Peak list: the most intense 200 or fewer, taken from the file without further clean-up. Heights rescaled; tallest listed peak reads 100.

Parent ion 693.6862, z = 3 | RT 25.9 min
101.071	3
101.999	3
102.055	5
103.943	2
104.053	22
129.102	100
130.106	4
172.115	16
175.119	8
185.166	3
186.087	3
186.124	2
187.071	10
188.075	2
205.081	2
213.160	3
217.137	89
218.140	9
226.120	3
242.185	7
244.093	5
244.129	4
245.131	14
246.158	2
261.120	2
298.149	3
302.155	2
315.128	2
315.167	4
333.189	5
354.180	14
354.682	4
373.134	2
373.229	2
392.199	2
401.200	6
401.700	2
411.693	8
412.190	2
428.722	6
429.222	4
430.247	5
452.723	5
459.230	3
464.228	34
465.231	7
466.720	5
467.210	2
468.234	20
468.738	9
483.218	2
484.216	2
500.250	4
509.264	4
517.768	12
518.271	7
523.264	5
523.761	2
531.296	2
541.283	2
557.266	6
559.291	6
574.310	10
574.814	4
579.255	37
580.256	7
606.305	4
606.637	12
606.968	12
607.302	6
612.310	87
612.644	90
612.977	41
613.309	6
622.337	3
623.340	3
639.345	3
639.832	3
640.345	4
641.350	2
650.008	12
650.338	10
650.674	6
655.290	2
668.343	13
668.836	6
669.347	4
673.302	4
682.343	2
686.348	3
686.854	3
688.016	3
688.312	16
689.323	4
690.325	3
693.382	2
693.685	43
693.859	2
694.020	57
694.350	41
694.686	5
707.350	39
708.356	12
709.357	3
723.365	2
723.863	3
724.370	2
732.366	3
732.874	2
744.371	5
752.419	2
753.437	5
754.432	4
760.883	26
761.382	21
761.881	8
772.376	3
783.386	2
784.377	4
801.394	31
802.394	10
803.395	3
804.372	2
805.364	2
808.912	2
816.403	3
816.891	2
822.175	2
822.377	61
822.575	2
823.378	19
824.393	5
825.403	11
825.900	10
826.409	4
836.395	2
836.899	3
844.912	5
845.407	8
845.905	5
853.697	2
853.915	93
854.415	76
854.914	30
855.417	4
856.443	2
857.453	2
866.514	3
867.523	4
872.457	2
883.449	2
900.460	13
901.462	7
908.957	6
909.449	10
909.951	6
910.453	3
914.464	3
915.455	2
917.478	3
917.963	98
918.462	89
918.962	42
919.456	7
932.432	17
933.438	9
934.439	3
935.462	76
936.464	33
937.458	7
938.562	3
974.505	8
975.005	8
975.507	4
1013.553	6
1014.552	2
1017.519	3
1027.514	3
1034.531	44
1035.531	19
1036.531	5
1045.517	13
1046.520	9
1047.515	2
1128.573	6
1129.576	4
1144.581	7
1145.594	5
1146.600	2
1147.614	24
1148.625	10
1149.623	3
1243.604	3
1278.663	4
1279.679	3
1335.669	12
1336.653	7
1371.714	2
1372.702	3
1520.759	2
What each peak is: 175.119 (y1 +R), 246.158 (y2 +A), 333.189 (y3 +S), 464.228 (y4 +M), 579.255 (y5 +D), 707.350 (y6 +K), 354.180 (y6^2), 822.377 (y7 +D), 411.693 (y7^2), 935.462 (y8 +L), 468.234 (y8^2), 1034.531 (y9 +V), 517.768 (y9^2), 1147.614 (y10 +L), 574.310 (y10^2), 1278.663 (y11 +M), 639.832 (y11^2), 1335.669 (y12 +G), 668.343 (y12^2), 732.366 (y13^2 +Q), 1520.759 (y14 +G), 760.883 (y14^2), 825.403 (y15^2 +E), 853.915 (y16^2 +G), 917.963 (y17^2 +K), 612.310 (y17^3), 974.505 (y18^2 +I), 650.008 (y18^3), 245.131 (b2 +MI), 373.229 (b3 +K), 430.247 (b4 +G), 559.291 (b5 +E), 744.371 (b7 +GQ), 801.394 (b8 +G), 401.200 (b8^2), 932.432 (b9 +M), 466.720 (b9^2), 1045.517 (b10 +L), 523.264 (b10^2), 1144.581 (b11 +V), 1372.702 (b13 +LD), 686.854 (b13^2), 804.372 (y7-H2O), 459.230 (y8-H2O^2), 723.365 (y13-H2O^2), 723.863 (y13-NH3^2), 816.403 (y15-H2O^2), 816.891 (y15-NH3^2), 844.912 (y16-H2O^2), 845.407 (y16-NH3^2), 908.957 (y17-H2O^2), 909.449 (y17-NH3^2), 541.283 (b5-H2O), 783.386 (b8-H2O), 392.199 (b8-H2O^2), 1027.514 (b10-H2O), 217.137 (a2), 531.296 (a5), 1017.519 (a10), 688.016 (precursor-NH3^3), 693.685 (precursor^3), 185.166 (internal LV-CO), 186.087 (internal GQ), 186.124 (internal KG), 187.071 (internal GE), 213.160 (internal LV), 242.185 (internal IK), 244.093 (internal GEG), 244.129 (internal DK), 302.155 (internal GML), 315.128 (internal EGQ), 315.167 (internal KGE), 101.071 (imm. Q), 102.055 (imm. E), 104.053 (imm. M), 188.075 (internal GE isotope), 218.140 (a2 isotope), 354.682 (y6^2 isotope), 401.700 (b8^2 isotope), 465.231 (y4 isotope), 468.738 (y8^2 isotope), 518.271 (y9^2 isotope), 523.761 (b10^2 isotope), 574.814 (y10^2 isotope), 580.256 (y5 isotope), 612.644 (y17^3 isotope), 612.977 (y17^3 2nd isotope), 613.309 (y17^3 3rd isotope), 650.338 (y18^3 isotope), 650.674 (y18^3 2nd isotope), 694.020 (precursor^3 isotope), 694.350 (precursor^3 2nd isotope), 694.686 (precursor^3 3rd isotope), 708.356 (y6 isotope), 709.357 (y6 2nd isotope), 724.370 (y13-NH3^2 isotope), 732.874 (y13^2 isotope), 761.382 (y14^2 isotope), 761.881 (y14^2 2nd isotope), 802.394 (b8 isotope), 803.395 (b8 2nd isotope), 823.378 (y7 isotope), 825.900 (y15^2 isotope), 826.409 (y15^2 2nd isotope), 845.905 (y16-NH3^2 isotope), 854.415 (y16^2 isotope), 854.914 (y16^2 2nd isotope), 855.417 (y16^2 3rd isotope), 909.951 (y17-NH3^2 isotope), 910.453 (y17-NH3^2 2nd isotope), 918.462 (y17^2 isotope), 918.962 (y17^2 2nd isotope), 919.456 (y17^2 3rd isotope), 933.438 (b9 isotope), 934.439 (b9 2nd isotope), 936.464 (y8 isotope), 975.005 (y18^2 isotope), 975.507 (y18^2 2nd isotope), 1035.531 (y9 isotope), 1036.531 (y9 2nd isotope), 1046.520 (b10 isotope), 1047.515 (b10 2nd isotope), 1145.594 (b11 isotope), 1146.600 (b11 2nd isotope), 1148.625 (y10 isotope), 1149.623 (y10 2nd isotope)
Leading candidate: MIKGEGQGMLVLDKDMSAR
Reliability: 99%
Alternative assignments: none
Mods: none
Explained intensity: 83%
Backbone bonds with an ion: 18 of 18
Protein: Ferritin (Amuc_1703, B2UM77)
Residues: 138-156
Protein's organism: Akkermansia muciniphila
Residues whose order the peaks leave open: none

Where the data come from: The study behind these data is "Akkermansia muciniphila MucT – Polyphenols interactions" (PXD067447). In terms of species, the sample is from Akkermansia muciniphila ATCC BAA-835. Recorded for this sample: strain: MucT (ATCC BAA-835); material: cells; medium: basal medium; treatment: vehicle control; time: 12 h. The digest was prepared with trypsin. Acquired on Orbitrap Exploris 480 with HCD.